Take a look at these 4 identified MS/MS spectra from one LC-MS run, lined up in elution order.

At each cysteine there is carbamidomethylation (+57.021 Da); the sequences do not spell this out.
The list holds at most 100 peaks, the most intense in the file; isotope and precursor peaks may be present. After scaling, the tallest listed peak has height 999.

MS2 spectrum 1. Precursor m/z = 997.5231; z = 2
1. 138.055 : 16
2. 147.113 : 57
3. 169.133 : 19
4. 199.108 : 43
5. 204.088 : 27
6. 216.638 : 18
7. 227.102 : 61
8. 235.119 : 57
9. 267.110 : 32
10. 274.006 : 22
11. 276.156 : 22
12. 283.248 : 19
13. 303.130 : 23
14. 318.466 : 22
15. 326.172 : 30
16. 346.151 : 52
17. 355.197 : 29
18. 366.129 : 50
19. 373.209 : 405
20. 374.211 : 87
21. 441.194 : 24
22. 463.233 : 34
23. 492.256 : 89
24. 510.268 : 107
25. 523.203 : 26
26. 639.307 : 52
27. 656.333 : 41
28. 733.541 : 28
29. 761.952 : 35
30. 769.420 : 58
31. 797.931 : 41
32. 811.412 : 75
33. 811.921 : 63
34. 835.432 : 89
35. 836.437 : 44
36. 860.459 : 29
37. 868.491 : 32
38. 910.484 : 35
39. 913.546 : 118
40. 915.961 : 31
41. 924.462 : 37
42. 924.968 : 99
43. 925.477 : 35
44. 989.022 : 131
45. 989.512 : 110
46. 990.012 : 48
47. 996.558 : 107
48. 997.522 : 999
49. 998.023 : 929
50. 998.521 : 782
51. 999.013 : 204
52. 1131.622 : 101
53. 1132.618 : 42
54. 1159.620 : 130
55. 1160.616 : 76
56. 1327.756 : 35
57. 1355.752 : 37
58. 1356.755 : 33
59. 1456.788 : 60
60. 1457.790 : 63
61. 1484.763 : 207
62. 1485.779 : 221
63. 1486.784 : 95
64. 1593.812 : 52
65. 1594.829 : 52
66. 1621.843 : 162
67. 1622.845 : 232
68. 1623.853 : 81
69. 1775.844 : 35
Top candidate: RELQELVQYPVEHPEK [99%]
Explained intensity: 76%
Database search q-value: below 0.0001
Residues whose order the peaks leave open: R1-E5, Q8-Y9, P10-V11
Peak annotations: y1 (147.11), internal PE-28 (199.11), internal PE (227.10), internal HP (235.12), internal EH (267.11), y2 (276.16), internal PVE (326.17), y3-18 (355.20), y3 (373.21), y3 isotope (374.21), internal PVEH (463.23), y4-18 (492.26), y4 (510.27), y5 (639.31), b5 (656.33), b6 (769.42), b13^2 (811.41), y7 (835.43), y7 isotope (836.44), b7 (868.49), b15-17^2 (915.96), b15^2 (924.46), precursor-17^2 (989.02), precursor^2 (997.52), precursor^2 isotope (998.02), precursor^2 2nd isotope (998.52), a9 (1131.62), a9 isotope (1132.62), b9 (1159.62), b9 isotope (1160.62), b11 (1355.75), b11 isotope (1356.76), a12 (1456.79), a12 isotope (1457.79), b12 (1484.76), b13 (1621.84), b13 isotope (1622.85), b13 2nd isotope (1623.85)

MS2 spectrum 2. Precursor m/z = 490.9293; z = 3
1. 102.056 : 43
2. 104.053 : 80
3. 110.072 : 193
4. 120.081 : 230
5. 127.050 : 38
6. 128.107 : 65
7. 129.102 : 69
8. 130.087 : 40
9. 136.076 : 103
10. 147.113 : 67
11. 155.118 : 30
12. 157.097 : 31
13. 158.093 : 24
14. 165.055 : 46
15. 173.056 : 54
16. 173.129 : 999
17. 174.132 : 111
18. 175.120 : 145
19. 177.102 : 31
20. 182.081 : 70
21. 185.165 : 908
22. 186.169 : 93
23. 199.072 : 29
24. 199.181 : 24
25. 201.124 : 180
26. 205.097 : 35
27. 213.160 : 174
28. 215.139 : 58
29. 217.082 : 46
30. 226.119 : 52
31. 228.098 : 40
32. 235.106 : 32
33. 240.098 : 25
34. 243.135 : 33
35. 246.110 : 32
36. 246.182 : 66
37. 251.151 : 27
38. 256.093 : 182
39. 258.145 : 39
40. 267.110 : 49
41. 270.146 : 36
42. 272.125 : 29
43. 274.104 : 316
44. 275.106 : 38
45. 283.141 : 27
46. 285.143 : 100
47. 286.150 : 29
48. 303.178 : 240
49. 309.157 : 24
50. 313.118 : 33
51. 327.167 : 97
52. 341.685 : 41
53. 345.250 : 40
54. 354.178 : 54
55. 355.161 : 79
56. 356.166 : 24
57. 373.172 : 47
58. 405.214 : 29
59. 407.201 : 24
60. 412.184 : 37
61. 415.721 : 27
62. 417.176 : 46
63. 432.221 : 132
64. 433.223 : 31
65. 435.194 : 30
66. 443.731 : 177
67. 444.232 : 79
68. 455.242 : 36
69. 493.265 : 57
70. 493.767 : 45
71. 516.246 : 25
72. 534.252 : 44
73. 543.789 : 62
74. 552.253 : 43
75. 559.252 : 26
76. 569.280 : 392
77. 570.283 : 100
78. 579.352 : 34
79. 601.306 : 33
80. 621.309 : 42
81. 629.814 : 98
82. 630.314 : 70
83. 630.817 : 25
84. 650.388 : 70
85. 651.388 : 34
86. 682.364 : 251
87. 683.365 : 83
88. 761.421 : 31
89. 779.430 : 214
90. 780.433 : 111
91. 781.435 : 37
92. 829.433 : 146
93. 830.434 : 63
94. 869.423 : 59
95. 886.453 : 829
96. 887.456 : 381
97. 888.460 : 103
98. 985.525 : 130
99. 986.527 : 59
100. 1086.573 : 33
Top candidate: LVGDTVGFIHEQR [99%]
Explained intensity: 66%
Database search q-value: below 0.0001
Residues whose order the peaks leave open: L1-V2
Peak annotations: imm E (102.06), imm H (110.07), imm F (120.08), internal VG-28 (129.10), internal VG (157.10), y1-17 (158.09), internal GD (173.06), y1 (175.12), internal GF-28 (177.10), a2 (185.17), a2 isotope (186.17), internal DT-18 (199.07), internal GF (205.10), b2 (213.16), internal DT (217.08), internal IH (251.15), internal GDT-18 (256.09), internal TVG (258.15), internal HE (267.11), internal VGD (272.13), internal GDT (274.10), internal GDT isotope (275.11), y4^2 (285.14), y2-17 (286.15), y2 (303.18), y5^2 (341.69), internal VGDT (373.17), internal TVGF (405.21), y3 (432.22), y3 isotope (433.22), y7^2 (443.73), y7^2 isotope (444.23), internal GFIH (455.24), y8^2 (493.27), y8^2 isotope (493.77), y9^2 (543.79), y4-17 (552.25), y4 (569.28), y4 isotope (570.28), y10^2 (601.31), y11^2 (629.81), y11^2 isotope (630.31), y11^2 2nd isotope (630.82), y5 (682.36), y5 isotope (683.37), y6 (829.43), y6 isotope (830.43), y7-17 (869.42), y7 (886.45), y7 isotope (887.46), y7 2nd isotope (888.46), y8 (985.53), y8 isotope (986.53), y9 (1086.57)
Likely interfering peptide: SIEASFVVK [z=2] - y1 (147.11), b2 (201.12), y2 (246.18), y3 (345.25), y5 (579.35), y6 (650.39), y7 (779.43)

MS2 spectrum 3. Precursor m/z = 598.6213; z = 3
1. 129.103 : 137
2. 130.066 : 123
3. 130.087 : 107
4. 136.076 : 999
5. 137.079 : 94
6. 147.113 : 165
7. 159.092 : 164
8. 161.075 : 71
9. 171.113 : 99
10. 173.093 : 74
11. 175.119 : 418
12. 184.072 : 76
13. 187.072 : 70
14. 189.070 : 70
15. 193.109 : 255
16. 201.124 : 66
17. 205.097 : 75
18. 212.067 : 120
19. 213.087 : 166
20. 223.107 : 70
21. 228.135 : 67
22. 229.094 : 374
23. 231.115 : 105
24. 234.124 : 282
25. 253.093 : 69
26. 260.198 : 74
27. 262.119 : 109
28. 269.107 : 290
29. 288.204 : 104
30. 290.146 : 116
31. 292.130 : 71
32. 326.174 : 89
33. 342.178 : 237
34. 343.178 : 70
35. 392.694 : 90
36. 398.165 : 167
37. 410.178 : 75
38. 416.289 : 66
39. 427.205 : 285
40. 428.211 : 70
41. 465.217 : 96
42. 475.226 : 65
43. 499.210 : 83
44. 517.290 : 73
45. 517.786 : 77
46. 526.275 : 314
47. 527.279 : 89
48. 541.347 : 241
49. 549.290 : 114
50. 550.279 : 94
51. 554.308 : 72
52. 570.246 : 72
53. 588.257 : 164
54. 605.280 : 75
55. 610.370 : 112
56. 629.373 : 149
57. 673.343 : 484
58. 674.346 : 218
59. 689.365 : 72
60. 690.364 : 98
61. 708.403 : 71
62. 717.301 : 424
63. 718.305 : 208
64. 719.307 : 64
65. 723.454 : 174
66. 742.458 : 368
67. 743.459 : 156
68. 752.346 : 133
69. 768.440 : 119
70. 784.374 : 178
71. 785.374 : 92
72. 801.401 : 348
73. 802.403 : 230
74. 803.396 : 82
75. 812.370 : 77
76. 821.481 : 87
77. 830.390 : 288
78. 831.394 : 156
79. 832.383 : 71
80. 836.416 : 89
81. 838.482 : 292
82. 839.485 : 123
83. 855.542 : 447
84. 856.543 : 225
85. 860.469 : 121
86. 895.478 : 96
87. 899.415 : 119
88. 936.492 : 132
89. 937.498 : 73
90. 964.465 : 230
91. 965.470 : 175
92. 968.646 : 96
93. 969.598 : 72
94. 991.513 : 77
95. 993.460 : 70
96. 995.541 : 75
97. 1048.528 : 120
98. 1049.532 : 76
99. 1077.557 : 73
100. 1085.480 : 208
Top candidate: HMFTAELYQFVHDR [99%]
Explained intensity: 43%
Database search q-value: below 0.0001
Residues whose order the peaks leave open: H1-M2, F3-A5
Peak annotations: imm Y (136.08), imm Y isotope (137.08), y1 (175.12), b2 (269.11), y2 (290.15), y6-17^2 (392.69), b3-18 (398.17), y3-17 (410.18), y3 (427.21), y3 isotope (428.21), b4-18 (499.21), y4 (526.28), y4 isotope (527.28), b5-18 (570.25), b5 (588.26), y5 (673.34), y5 isotope (674.35), b6 (717.30), b6 isotope (718.31), b6 2nd isotope (719.31), y6-17 (784.37), y6-17 isotope (785.37), y6 (801.40), y6 isotope (802.40), b7-18 (812.37), b7 (830.39), b7 isotope (831.39), y7 (964.47), y7 isotope (965.47), b8 (993.46), y8 (1077.56)

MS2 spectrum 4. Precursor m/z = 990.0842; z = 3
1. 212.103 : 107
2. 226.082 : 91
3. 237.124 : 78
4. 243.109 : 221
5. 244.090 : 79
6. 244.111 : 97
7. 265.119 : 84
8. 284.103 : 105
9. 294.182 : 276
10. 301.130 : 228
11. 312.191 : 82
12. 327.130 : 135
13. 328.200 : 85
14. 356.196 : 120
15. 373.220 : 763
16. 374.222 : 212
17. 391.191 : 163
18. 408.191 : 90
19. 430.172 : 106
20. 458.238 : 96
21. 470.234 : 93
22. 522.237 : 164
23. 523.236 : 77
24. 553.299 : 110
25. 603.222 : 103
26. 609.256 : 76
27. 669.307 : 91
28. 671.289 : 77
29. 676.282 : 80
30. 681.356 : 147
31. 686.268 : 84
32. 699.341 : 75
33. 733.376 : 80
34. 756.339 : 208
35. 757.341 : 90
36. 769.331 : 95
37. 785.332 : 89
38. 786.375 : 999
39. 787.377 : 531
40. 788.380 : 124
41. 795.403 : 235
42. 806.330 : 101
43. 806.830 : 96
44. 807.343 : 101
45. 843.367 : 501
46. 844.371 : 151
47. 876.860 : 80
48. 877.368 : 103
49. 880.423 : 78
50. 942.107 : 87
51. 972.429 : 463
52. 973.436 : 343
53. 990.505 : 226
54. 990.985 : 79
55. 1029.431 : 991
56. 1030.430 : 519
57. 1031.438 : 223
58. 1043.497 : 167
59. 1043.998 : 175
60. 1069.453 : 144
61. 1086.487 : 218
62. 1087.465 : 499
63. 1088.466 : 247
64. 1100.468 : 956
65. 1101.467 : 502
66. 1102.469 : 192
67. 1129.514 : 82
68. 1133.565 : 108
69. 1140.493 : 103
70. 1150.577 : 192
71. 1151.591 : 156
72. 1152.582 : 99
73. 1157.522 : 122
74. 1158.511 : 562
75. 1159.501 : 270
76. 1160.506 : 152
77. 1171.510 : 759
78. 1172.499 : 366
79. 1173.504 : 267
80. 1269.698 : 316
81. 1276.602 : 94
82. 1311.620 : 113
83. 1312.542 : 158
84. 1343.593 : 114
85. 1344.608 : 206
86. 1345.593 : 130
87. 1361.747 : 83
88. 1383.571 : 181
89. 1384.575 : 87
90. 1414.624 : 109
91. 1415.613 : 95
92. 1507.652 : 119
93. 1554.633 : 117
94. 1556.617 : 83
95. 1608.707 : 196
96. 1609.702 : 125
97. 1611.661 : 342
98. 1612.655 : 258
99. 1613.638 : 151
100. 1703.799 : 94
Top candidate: [+42.0106]-MWNETVEHENAGNGWAAGESSFMTDR [99%]
Explained intensity: 42%
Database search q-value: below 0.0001
Residues whose order the peaks leave open: M1-E4, T5-H8, E9-N10, G12-N13, T24-R26
Peak annotations: y3 (391.19), internal WNE (430.17), y4 (522.24), y4 isotope (523.24), b4 (603.22), y5 (669.31), b5-18 (686.27), y6 (756.34), y6 isotope (757.34), b6-18 (785.33), b14^2 (806.33), b14^2 isotope (806.83), y7 (843.37), y7 isotope (844.37), y17-18^2 (876.86), y17-17^2 (877.37), y8 (972.43), y8 isotope (973.44), y9 (1029.43), y9 isotope (1030.43), y9 2nd isotope (1031.44), b8 (1069.45), y10 (1100.47), y10 isotope (1101.47), y10 2nd isotope (1102.47), y11 (1171.51), b10 (1312.54), b11 (1383.57), b11 isotope (1384.58), y13 (1414.62), b13 (1554.63), b14 (1611.66), b14 isotope (1612.66)
Likely interfering peptide: GQGINPDLLNQPITYWANGEPSNDPTR [z=3] - b3 (243.11), b4 (356.20), y3 (373.22), y7 (786.38), b8 (795.40), y10 (1086.49), y11 (1157.52)

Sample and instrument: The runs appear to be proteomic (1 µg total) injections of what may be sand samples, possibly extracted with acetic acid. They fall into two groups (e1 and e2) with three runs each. The protease here was trypsin. Ion dissociation was performed by HCD.